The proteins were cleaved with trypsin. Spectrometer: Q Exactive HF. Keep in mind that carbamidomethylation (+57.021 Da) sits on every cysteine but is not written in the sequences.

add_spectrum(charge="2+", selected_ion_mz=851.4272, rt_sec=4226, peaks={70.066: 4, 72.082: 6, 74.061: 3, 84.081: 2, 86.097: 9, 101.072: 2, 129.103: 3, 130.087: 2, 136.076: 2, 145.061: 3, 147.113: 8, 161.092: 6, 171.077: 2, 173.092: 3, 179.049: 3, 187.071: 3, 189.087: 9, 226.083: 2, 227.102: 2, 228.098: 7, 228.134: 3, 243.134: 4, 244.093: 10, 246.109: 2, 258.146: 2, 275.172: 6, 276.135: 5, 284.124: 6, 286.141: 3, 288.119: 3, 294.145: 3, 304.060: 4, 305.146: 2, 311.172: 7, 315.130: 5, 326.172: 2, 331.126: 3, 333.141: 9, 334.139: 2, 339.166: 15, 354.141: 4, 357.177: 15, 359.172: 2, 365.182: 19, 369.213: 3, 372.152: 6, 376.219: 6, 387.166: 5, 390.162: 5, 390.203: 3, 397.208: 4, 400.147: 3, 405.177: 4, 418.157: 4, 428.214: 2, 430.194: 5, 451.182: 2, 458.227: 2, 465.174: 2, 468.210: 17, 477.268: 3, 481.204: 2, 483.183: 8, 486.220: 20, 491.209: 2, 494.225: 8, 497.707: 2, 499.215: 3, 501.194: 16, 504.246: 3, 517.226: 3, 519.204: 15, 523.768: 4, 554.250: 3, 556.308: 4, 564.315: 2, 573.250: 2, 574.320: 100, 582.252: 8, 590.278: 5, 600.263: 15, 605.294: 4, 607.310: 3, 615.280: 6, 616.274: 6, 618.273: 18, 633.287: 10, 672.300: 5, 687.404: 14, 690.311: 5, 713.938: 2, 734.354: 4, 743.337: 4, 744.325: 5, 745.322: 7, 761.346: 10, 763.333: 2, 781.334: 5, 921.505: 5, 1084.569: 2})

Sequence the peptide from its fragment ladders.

For the precursor at m/z 851.4272 in charge state 2+, the neutral mass is 1700.840 Da.

We read the y series from the C-terminus, starting from water plus a proton (19.018):
y1 147.113: +128.095 = K
y2 275.172: +128.059 = Q
y3 376.219: +101.047 = T
y4 477.268: +101.049 = T
y5 574.320: +97.052 = P
y6 687.404: +113.084 = L/I
y8 921.505: +234.101 = a gap that could be A + Y, or F + S, or H + P
y9 1084.569: +163.064 = Y
Subtract the last y ion from the whole peptide (MH+): 617.28 = a gap that this step does not resolve

In the b series, reading runs from the N-terminus and begins at a proton (1.007):
b2 189.087: +188.080 = a gap that could be G + M, or S + T
b3 246.109: +57.022 = G
b4 333.141: +87.032 = S
b5 390.162: +57.021 = G
b6 519.204: +129.042 = E
b7 618.273: +99.069 = V
b8 781.334: +163.061 = Y

Combined: {188.080}GSGEVY{234.101}LPTTQK. These steps give only the mass of each gap. Mass does not tell L from I, so L stands for either.

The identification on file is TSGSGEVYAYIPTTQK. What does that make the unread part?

TS weighs 188.080, for the gap of 188.080.
AY weighs 234.100, for the gap of 234.101.
Its calculated mass is 1700.826 Da, and the precursor gives 1700.840.

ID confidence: fairly confident
Ions assigned: 147.113: y1 +K; 275.172: y2 +Q; 376.219: y3 +T; 477.268: y4 +T; 574.320: y5 +P; 687.404: y6 +I; 921.505: y8 +AY; 1084.569: y9 +Y; 189.087: b2 +TS; 246.109: b3 +G; 333.141: b4 +S; 390.162: b5 +G; 519.204: b6 +E; 618.273: b7 +V; 781.334: b8 +Y; 129.103: y1-H2O; 130.087: y1-NH3; 258.146: y2-NH3; 556.308: y5-H2O; 171.077: b2-H2O; 228.098: b3-H2O; 315.130: b4-H2O; 372.152: b5-H2O; 501.194: b6-H2O; 600.263: b7-H2O; 763.333: b8-H2O; 74.061: a1; 161.092: a2; 305.146: a4; 491.209: a6; 590.278: a7; 145.061: int. SG; 187.071: int. GE; 286.141: int. GEV; 331.126: int. GSGE; 428.214: int. PTTQ; 70.066: imm. P; 72.082: imm. V; 84.081: imm. K-NH3; 86.097: imm. L/I; 101.072: imm. Q; 136.076: imm. Y